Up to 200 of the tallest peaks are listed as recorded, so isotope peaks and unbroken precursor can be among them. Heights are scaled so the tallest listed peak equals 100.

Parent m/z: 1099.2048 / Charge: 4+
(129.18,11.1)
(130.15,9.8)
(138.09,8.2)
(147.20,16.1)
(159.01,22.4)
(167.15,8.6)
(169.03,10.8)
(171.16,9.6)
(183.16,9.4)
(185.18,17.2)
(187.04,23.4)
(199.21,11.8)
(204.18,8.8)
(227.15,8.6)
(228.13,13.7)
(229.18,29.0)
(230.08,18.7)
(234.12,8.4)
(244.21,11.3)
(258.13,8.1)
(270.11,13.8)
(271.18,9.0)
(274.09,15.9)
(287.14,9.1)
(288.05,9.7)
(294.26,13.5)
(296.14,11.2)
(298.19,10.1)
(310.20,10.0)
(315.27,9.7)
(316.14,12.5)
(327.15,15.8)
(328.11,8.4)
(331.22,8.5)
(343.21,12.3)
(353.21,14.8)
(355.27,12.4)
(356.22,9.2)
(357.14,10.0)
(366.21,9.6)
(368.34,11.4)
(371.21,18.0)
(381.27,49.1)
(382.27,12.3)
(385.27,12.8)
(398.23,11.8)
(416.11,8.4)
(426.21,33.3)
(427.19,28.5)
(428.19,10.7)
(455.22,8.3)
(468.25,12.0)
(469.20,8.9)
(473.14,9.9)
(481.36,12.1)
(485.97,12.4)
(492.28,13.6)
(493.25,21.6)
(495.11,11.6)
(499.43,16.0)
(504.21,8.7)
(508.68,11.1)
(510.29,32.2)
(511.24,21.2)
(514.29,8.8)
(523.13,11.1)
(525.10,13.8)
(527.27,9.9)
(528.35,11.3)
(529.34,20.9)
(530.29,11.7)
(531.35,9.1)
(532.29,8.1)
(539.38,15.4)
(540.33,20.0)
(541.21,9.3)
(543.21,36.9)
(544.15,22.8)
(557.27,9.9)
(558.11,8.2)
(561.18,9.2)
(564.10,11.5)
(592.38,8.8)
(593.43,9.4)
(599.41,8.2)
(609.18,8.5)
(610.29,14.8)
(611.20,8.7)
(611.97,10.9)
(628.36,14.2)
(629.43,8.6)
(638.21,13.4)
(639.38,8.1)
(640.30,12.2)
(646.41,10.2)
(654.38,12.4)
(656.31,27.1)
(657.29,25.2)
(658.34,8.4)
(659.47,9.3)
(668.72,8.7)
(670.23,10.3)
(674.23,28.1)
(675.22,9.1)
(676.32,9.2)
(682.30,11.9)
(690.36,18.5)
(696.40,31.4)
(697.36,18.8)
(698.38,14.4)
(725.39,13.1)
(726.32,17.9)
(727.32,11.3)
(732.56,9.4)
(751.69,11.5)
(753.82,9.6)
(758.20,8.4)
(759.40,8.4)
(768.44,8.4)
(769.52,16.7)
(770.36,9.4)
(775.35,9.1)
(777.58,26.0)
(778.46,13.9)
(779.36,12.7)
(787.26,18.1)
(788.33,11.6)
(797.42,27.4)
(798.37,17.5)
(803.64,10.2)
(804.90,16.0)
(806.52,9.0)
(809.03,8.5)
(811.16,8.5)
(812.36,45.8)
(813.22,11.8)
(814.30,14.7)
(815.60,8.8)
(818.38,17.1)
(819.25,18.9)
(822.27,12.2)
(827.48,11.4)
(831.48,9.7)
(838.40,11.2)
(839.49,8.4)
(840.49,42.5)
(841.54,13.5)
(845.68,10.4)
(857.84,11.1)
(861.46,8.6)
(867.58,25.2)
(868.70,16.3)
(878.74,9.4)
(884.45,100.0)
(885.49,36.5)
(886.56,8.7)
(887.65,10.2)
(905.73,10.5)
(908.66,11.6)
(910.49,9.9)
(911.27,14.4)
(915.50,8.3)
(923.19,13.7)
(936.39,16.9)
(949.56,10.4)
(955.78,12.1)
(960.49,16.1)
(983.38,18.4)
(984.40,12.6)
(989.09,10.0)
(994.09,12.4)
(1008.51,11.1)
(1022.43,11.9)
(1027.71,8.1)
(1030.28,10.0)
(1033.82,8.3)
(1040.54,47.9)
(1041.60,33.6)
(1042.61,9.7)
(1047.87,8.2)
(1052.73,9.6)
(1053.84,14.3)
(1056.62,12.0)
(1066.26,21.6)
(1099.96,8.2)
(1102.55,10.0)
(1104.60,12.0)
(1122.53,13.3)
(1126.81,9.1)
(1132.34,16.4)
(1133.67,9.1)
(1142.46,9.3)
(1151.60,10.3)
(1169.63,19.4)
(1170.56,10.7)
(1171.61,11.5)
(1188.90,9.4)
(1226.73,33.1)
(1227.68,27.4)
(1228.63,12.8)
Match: ETGTDGILAGSQEHDPGQGSSS(ph)PEQAGS(ph)PTEGEGVSTWESFK
Confidence: 0.30
Runners-up: ETGTDGILAGSQEHDPGQGS(ph)SSPEQAGS(ph)PTEGEGVSTWESFK, probability 0.10; ETGTDGILAGSQEHDPGQGS(ph)SS(ph)PEQAGSPTEGEGVSTWESFK, probability 0.10; ETGTDGILAGSQEHDPGQGSS(ph)SPEQAGS(ph)PTEGEGVSTWESFK, probability 0.05; other, probability 0.45
Fragment ions for the first candidate: y1+ +K (147.20), y2+ +F (294.26), y3+ +S (381.27), y4+ +E (510.29), y5+ +W (696.40), y6+ +T (797.42), y7+ +S (884.45), y9+ +GV (1040.54), y10+ +E (1169.63), y11+ +G (1226.73), b5+ (504.21), b6+ +G (561.18), b10+ (915.50), b3-H2O+ (270.11), b4-H2O+ (371.21), b6-H2O+ (543.21), b7-H2O+ (656.31), b9-H2O+ or y16-H3PO4++ (840.49), y3+ isotope (382.27), y6+ isotope (798.37), y7+ isotope (885.49), y9+ isotope (1041.60), y10+ isotope (1170.56), y11+ isotope (1227.68)

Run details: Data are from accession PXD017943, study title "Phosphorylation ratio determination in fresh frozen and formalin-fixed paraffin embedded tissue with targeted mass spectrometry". Biological source: Homo sapiens. Tissue sections lysed in Rapigest (FFPE after xylene/ethanol deparaffinisation, 90°C), reduced, alkylated, trypsin digested, spiked with SIL peptides, C18 desalted and Fe-NTA enriched on AssayMAP Bravo; PRM on Orbitrap Fusion Lumos. Sample conditions: material: fresh frozen brain tissue; clinical group: normal brain. Instrument | Orbitrap Fusion Lumos. Expect fragment mass errors of up to 0.5 m/z.